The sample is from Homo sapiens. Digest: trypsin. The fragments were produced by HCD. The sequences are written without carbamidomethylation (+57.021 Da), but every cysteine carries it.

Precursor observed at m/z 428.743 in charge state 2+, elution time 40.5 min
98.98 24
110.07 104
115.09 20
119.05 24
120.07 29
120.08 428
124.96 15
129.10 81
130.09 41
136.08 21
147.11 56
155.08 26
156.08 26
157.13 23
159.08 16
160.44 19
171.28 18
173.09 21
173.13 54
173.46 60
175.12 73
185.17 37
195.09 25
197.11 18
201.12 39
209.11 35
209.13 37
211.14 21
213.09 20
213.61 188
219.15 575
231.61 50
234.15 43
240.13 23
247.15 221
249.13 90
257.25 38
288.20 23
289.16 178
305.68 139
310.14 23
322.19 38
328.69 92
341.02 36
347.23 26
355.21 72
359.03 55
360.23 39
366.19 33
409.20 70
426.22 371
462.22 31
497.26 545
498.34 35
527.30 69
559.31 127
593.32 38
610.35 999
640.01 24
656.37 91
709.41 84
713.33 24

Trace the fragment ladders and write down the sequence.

Precursor record: m/z 428.743 | charge 2+ | neutral mass 855.471 Da.

y ladder as read from the C-terminus, with water plus a proton (19.018) as the base:
y1 175.12: +156.10 = R
y(n) 289.16: +114.04 = possibly N, or G + G
y(n) 426.22: +137.06 = H
y(n) 497.26: +71.04 = A
y(n) 610.35: +113.09 = L/I
y(n) 709.41: +99.06 = V
Gap from the last y ion to MH+: 147.07 = F

b series, N-terminal residue first, counted from a proton (1.007):
b2 247.15: +246.14 = a gap that could be F + V
b3 360.23: +113.08 = L/I

These steps get as far as FVLAH(114.04 Da)R, leaving the gaps open. L stands for leucine or isoleucine, which have the same mass.

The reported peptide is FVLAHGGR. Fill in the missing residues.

Gap 114.04 -> GG (114.043)
Its calculated mass is 855.472 Da, and the precursor gives 855.471.

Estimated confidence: 0.99
Fragment ions:
y6	610.35
a2	219.15
y5	497.26
Imm-F	120.08
y4	426.22
b2	247.15
y4^2	213.61
y3	289.16
y6^2	305.68
Imm-H	110.07
y5^2	249.13
y7	709.41
y1	175.12
y7^2	355.21
y4-NH3	409.20
b3	360.23
internal LAH	322.19
y6-NH3	593.32
internal AH	209.11
internal HG	195.09